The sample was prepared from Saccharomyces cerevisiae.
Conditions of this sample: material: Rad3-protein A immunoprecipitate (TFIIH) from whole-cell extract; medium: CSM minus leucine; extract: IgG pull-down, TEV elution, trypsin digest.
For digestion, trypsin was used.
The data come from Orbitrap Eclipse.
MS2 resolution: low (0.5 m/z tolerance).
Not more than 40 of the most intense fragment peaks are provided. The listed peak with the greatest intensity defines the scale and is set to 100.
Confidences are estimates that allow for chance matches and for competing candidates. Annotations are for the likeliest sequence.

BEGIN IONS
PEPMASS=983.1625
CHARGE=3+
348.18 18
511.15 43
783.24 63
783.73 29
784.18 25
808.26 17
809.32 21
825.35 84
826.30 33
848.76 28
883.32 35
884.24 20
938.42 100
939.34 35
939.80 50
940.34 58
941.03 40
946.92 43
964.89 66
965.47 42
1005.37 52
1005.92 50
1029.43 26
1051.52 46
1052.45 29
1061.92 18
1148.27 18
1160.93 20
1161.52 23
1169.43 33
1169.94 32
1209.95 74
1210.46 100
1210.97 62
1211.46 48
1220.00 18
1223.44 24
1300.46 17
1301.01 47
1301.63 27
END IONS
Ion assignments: 348.18 y3 +SNK; 511.15 y4 +Y; 825.35 y7 +NTV; 938.42 y8 +I; 1051.52 y9 +I; 1223.44 b11; 783.24 b14 2+ +TQL; 848.76 b15 2+ +M; 1005.37 b18 2+ +SLI; 1061.92 b19 2+ +I; 1169.43 b21 2+ +NT; 1301.01 b23 2+ +VY; 808.26 y7-NH3; 1148.27 y20-H2O 2+; 883.32 b16-H2O 2+; 1160.93 b21-H2O 2+ or b21-NH3 2+; 826.30 y7 isotope; 939.34 y8 isotope; 1052.45 y9 isotope
Peptide call: AGETFEFQAEITQLMSLIINTVYSNK
How sure: uncertain
Measured neutral mass: 2946.466 Da